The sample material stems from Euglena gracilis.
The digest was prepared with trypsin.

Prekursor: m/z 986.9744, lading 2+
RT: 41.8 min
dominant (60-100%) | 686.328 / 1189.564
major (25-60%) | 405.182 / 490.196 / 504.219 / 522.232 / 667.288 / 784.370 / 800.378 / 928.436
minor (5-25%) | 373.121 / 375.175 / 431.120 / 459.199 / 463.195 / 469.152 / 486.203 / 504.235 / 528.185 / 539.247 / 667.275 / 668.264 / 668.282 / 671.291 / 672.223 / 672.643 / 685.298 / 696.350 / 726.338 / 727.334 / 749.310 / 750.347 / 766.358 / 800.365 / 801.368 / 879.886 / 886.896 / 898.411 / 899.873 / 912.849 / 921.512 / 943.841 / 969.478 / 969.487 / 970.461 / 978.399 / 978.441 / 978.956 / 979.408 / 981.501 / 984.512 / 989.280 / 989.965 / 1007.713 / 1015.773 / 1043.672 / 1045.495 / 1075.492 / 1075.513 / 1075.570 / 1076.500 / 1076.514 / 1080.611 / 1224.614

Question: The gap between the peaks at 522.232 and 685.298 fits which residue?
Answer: Gap 163.066: tyrosine (Y), residue mass 163.063.

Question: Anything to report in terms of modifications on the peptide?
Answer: No, none.

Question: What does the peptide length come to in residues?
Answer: It has 17 residues.

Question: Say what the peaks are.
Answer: 686.328 [y6]; 1189.564 [y10]; 928.436 [y8]; 800.378 [y7]; 667.288 [b6-H2O]; 784.370 [b7]; 522.232 [b5]; 504.219 [internal NFQN]; 801.368 [y7 M+1]; 766.358 [b7-H2O]; 978.441 [precursor-NH3++]; 1045.495 [b9]; 978.956 [precursor-NH3++ M+1]; 685.298 [b6]; 1076.500 [y9 M+1]; 1075.513 [y9]; 668.282 [b6-H2O M+1]; 898.411 [b8]; 886.896 [y15++]; 726.338 [y12++]; 504.235 [b5-H2O]

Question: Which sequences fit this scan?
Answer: SLSYAYVNFQNPVDAER, 99%

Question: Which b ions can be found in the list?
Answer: b5, b6, b7, b8 and b9.